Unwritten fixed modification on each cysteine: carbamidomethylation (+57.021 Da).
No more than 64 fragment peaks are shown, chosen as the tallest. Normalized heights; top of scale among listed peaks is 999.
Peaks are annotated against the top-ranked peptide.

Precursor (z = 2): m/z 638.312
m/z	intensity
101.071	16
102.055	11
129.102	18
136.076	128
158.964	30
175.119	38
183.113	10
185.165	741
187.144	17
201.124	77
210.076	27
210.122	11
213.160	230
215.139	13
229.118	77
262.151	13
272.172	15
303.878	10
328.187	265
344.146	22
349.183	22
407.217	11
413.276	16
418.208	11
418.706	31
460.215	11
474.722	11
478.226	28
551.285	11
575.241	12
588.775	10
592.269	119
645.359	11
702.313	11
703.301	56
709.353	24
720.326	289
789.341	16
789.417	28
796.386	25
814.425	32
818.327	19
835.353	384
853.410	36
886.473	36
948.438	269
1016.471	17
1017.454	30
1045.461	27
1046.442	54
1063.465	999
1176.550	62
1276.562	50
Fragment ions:
y9+	1063.465
a2+	185.165
y7+	835.353
y6+	720.326
y8+	948.438
b3+	328.187
b2+	213.160
y5+	592.269
internal ID	229.118
internal ID-CO	201.124
y10+	1176.550
y6-NH3+	703.301
y9-NH3+	1046.442
y1+	175.119
y4+	478.226
y9-H2O+	1045.461
y3+	349.183
internal DLD	344.146
y7-NH3+	818.327
immonium Q	101.071
y2+	262.151
y5-NH3+	575.241
y4-H2O+	460.215
y6-H2O+	702.313
y8++	474.722
y10++	588.775
Peptide matches:
1. VIDLDQNT[+27.9949]SSR (85%)
Elemental formula: C51H86N16O22
Calculated monoisotopic mass: 1274.6103 Da
Matched intensity: 85%
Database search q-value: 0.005
Species: Candidatus Nitrosocaldus
Measured neutral mass: 1274.609 Da

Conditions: organism=Candidatus Nitrosocaldus cavascurensis. Conditions of this sample: material: cell membrane fraction; medium: freshwater medium with 1 mM ammonium chloride and 1 mM pyruvate; setting: bioreactor batch culture at 68 °C, pH 7.0; extract: n-dodecyl-beta-D-maltoside solubilized membrane proteins, blue-native PAGE gel bands. Peptides were generated by digestion with trypsin. Mass spectrometer used: Q Exactive HF. Fragment m/z values are singly charged equivalents where a charge could be assigned, and as recorded otherwise.